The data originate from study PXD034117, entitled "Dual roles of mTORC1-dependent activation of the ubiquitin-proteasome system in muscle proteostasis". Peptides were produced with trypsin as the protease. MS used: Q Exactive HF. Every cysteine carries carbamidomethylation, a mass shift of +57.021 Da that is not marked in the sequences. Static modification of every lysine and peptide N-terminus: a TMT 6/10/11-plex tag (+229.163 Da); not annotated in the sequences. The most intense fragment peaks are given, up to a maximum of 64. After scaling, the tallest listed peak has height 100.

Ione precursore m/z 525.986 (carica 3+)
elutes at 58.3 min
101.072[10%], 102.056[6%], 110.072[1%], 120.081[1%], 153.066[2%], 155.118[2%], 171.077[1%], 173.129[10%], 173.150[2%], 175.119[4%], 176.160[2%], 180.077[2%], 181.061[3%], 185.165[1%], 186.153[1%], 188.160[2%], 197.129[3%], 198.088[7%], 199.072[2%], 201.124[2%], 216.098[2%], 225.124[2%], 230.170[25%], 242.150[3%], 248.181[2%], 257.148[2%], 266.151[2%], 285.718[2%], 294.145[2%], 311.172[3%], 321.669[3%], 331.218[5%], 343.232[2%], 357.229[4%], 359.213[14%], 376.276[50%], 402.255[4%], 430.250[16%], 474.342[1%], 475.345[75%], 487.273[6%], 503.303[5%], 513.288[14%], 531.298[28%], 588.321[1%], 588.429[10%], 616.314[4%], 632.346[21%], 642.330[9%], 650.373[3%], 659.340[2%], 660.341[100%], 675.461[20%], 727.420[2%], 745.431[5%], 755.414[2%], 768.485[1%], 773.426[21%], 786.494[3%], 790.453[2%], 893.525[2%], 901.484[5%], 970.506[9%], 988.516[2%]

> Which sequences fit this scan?
EATELQSIVK
Estimated probability: 99%

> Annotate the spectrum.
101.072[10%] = Q immonium, 102.056[6%] = E immonium, 110.072[1%] = ?, 120.081[1%] = ?, 153.066[2%] = ?, 155.118[2%] = ?, 171.077[1%] = ?, 173.129[10%] = internal SI-28, 173.150[2%] = ?, 175.119[4%] = ?, 176.160[2%] = ?, 180.077[2%] = ?, 181.061[3%] = ?, 185.165[1%] = ?, 186.153[1%] = ?, 188.160[2%] = ?, 197.129[3%] = ?, 198.088[7%] = internal QS-18, 199.072[2%] = ?, 201.124[2%] = internal SI, 216.098[2%] = internal QS, 225.124[2%] = ?, 230.170[25%] = tag ion, 242.150[3%] = internal LQ, 248.181[2%] = ?, 257.148[2%] = ?, 266.151[2%] = ?, 285.718[2%] = ?, 294.145[2%] = ?, 311.172[3%] = ?, 321.669[3%] = ?, 331.218[5%] = a1, 343.232[2%] = ?, 357.229[4%] = ?, 359.213[14%] = b1, 376.276[50%] = y1, 402.255[4%] = ?, 430.250[16%] = b2, 474.342[1%] = ?, 475.345[75%] = y2, 487.273[6%] = ?, 503.303[5%] = a3, 513.288[14%] = b3-18, 531.298[28%] = b3, 588.321[1%] = ?, 588.429[10%] = y3, 616.314[4%] = ?, 632.346[21%] = a4, 642.330[9%] = b4-18, 650.373[3%] = ?, 659.340[2%] = ?, 660.341[100%] = b4, 675.461[20%] = y4, 727.420[2%] = ?, 745.431[5%] = a5, 755.414[2%] = b5-18, 768.485[1%] = ?, 773.426[21%] = b5, 786.494[3%] = y5-17, 790.453[2%] = ?, 893.525[2%] = ?, 901.484[5%] = b6, 970.506[9%] = b7-18, 988.516[2%] = b7

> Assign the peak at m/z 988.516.
The annotation at m/z 988.516 is b7, which stands for the first 7 residues (EATELQS), charge 1+.

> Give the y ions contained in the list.
y1, y2, y3 and y4.